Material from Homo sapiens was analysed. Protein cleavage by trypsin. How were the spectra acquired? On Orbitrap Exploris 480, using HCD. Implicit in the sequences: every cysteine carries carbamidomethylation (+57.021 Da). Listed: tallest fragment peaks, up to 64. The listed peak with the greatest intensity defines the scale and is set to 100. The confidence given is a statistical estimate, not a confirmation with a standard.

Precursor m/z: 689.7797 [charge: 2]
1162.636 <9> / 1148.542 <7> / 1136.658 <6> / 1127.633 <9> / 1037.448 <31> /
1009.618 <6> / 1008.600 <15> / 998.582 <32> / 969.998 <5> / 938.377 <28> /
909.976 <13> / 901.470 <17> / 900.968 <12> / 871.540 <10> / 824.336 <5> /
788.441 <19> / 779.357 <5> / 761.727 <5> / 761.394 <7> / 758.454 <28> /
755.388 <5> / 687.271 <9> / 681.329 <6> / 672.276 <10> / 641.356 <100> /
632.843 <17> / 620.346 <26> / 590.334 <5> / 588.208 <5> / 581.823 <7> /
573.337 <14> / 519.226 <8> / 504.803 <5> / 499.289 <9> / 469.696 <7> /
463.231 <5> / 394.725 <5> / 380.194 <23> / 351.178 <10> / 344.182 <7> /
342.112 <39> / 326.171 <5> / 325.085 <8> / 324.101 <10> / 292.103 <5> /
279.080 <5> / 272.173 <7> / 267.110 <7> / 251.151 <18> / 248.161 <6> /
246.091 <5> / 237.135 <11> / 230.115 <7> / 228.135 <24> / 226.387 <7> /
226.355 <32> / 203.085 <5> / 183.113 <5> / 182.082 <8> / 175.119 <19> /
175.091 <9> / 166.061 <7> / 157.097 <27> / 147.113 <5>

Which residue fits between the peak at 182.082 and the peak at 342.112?
Difference 160.030, in line with cysteine (C) with carbamidomethylation (residue mass 160.031).

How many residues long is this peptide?
The peptide has 11 residues.

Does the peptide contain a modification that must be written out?
None.

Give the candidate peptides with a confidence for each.
VHNPCTDNVCY (almost certain, 99%)

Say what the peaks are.
182.082: y(1); 342.112: y(2); 237.135: b(2); 351.178: b(3); 824.336: b(7); 938.377: b(8); 469.696: b(8)(2+); 1037.448: b(9); 519.226: b(9)(2+); 324.101: y(2)-H2O

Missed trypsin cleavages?
Count: 0.

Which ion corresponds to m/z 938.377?
The identity of the m/z 938.377 peak is b(8): the first 8 residues (VHNPCTDN), charge 1+.

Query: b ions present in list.
b2, b3, b7, b8 and b9.

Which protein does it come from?
Signal-induced proliferation-associated 1-like protein 3 (SIPA1L3, O60292), residues 753 to 763.